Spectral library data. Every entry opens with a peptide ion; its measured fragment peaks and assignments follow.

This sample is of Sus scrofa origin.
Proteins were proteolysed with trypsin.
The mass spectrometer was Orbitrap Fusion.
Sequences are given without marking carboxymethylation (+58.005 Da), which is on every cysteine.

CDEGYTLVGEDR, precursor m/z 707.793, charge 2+
136.075	52 "Y immonium"
148.971	53
171.076	54
173.493	999
175.118	130 "y1+"
259.037	53 "b2-H2O+"
277.049	179 "b2+"
290.145	84 "y2+"
476.211	282 "y4+"
499.165	50
575.279	240 "y5+"
610.291	48
617.462	48
620.781	69
632.300	67
633.291	51
644.788	51
651.832	57
681.638	53
687.643	50
688.362	183 "y6+"
695.002	84
695.340	78
695.665	63
695.984	91
701.326	57
701.654	467
701.985	370
702.320	205
756.375	148
789.411	492 "y7+"
805.911	57
806.403	168
816.419	48
842.421	50
870.430	99
952.472	114 "y8+"
1009.492	250 "y9+"
1138.529	83 "y10+"
1139.548	60
Confidence: 0.99

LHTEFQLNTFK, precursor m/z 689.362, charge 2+
120.080	38 "F immonium"
129.102	43 "y1-H2O+"
130.086	36 "y1-NH3+"
136.075	55
147.113	70 "y1+"
166.061	111
173.483	999
223.155	112 "a2+"
234.124	161
239.114	34 "int(HT)"
251.150	672 "b2+"
294.181	64 "y2+"
334.188	30 "b3-H2O+"
352.198	85 "b3+"
395.229	51 "y3+"
481.240	28 "b4+"
509.273	83 "y4+"
517.677	34
521.279	28
554.305	26
607.344	41
622.356	54 "y5+"
623.816	254 "y10-H2O++"
632.821	311 "y10++"
634.268	33
634.601	35
671.353	28
671.846	87
680.357	432 "prec-H2O++"
683.330	29
750.416	67 "y6+"
756.365	50 "b6+"
869.445	35 "b7+"
897.483	133 "y7+"
1026.526	199 "y8+"
1045.588	31
1066.536	32 "b9-H2O+"
1109.562	136 "y9-H2O+"
1117.624	38
1127.573	712 "y9+"
Confidence: 0.99

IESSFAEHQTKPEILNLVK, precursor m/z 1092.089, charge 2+
168.067	501
186.078	282
204.089	999
329.195	151
359.268	143 "y3+"
366.145	275
473.316	195 "y4+"
528.197	137
586.400	176 "y5+"
901.415	288 "b8+"
912.976	208 "b16++"
913.475	310 "b16++ isotope"
918.459	182
925.584	712 "y8+"
928.017	139
954.998	140
955.526	187
961.011	159 "b17-NH3++"
969.514	455 "b17++"
971.036	328 "y17++"
1019.052	290 "b18++"
1019.554	396 "b18++ isotope"
1029.487	376 "b9+"
1030.513	248
1053.681	190 "y9+"
1056.560	237
1083.090	377 "prec-H2O++"
1083.594	569 "prec-NH3++"
1085.479	172
1086.501	196
1113.502	149 "b10-NH3+"
1130.530	358 "b10+"
1154.726	322 "y10+"
1258.619	431 "b11+"
1265.761	138 "y11-NH3+"
1282.778	276 "y11+"
1419.850	408 "y12+"
1484.730	144 "b13+"
1628.833	151
1710.920	172 "b15+"
Confidence: 0.99

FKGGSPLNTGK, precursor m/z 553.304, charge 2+
110.072	37
120.082	105 "F immonium"
129.103	999 "y1-H2O+"
130.087	44 "y1-NH3+"
136.077	40
147.114	65 "y1+"
175.121	88
195.079	46
204.137	58 "y2+"
231.151	60
259.078	75
276.174	108 "b2+"
305.186	66 "y3+"
323.139	39
325.192	39 "int(PLN)"
360.716	63
385.261	240
387.139	38
415.740	34
416.234	41
419.230	86 "y4+"
471.266	63 "y10-NH3++"
479.777	191 "y10++"
492.263	35
513.269	49
521.784	142
522.322	76
610.296	35
612.346	38 "y6-NH3+"
623.374	42
629.371	217 "y6+"
700.394	39
716.406	44 "y7+"
720.427	273
773.425	80 "y8+"
812.439	96 "y9-H2O+"
813.431	83
829.456	32
830.450	821 "y9+"
865.423	36
Confidence: 0.99